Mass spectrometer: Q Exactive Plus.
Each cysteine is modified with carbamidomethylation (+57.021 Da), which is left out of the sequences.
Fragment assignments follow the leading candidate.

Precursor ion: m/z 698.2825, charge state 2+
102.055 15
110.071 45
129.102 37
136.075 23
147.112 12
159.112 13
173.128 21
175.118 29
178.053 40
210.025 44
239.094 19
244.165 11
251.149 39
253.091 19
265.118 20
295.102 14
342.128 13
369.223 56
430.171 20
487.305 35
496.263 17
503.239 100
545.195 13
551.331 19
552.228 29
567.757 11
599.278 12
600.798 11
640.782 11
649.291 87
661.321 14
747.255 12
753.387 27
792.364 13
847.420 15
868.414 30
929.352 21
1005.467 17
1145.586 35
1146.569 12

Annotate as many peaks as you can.
175.118 -> y1 +R | 369.223 -> y3 +PP | 552.228 -> y9^2 | 430.171 -> b3 +YEH | 545.195 -> b4 +D | 747.255 -> b6 +SD | 551.331 -> y5-98 | 753.387 -> y7-98 | 868.414 -> y8-98 | 1005.467 -> y9-98 | 503.239 -> y9-98^2 | 567.757 -> y10-98^2 | 929.352 -> b8-98 | 265.118 -> a2 | 253.091 -> internal-HD | 102.055 -> imm. E | 110.071 -> imm. H | 136.075 -> imm. Y

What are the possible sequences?
YEHDSDLS(ph)PPR
Confidence: 0.99
Also possible: -

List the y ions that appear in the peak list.
y1, y3 and y9.

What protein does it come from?
BUD13 homolog (Bud13, Q8R149), residues 337 to 347.